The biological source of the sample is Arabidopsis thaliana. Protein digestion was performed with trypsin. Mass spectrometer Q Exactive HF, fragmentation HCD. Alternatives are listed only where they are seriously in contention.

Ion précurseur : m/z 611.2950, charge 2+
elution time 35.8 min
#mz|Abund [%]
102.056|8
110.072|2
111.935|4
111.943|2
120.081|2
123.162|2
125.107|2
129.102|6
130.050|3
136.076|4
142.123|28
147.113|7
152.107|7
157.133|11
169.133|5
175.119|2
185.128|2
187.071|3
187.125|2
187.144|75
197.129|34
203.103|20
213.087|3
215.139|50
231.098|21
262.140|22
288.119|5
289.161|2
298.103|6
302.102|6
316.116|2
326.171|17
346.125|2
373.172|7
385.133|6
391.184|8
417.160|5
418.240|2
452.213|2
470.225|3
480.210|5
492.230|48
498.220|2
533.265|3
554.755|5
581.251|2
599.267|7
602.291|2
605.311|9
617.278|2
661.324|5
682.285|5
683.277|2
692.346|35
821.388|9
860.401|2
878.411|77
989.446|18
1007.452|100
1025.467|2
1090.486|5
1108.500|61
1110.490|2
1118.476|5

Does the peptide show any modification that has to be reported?
None to report.

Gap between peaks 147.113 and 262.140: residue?
Observed 115.027, residue mass 115.027, matched to aspartate (D).

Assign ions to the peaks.
147.11: y1, 262.14: y2, 391.18: y3, 492.23: y4, 605.31: y5, 692.35: y6, 821.39: y7, 878.41: y8, 1007.45: y9, 1108.50: y10, 554.76: y10++, 215.14: b2, 617.28: b6, 129.10: y1-H2O, 373.17: y3-H2O, 860.40: y8-H2O, 989.45: y9-H2O, 1090.49: y10-H2O, 197.13: b2-H2O, 326.17: b3-H2O, 599.27: b6-H2O, 187.14: a2, 602.29: p-H2O++, 187.07: int. EG, 203.10: int. TE-CO, 213.09: int. TE-H2O, 231.10: int. TE, 288.12: int. TEG, 298.10: int. EGE-H2O, 316.12: int. EGE, 346.13: int. TED, 417.16: int. TEGE, 102.06: imm(E)

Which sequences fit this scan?
ITEGESITEDK (99%)

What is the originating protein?
Uncharacterized protein At2g22400 (At2g22400, Q9SJZ4), residues 574 to 584; the same sequence is also encoded elsewhere (other genes: 4).

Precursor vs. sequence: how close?
We calculate m/z 611.2959, so the error is -1.5 ppm.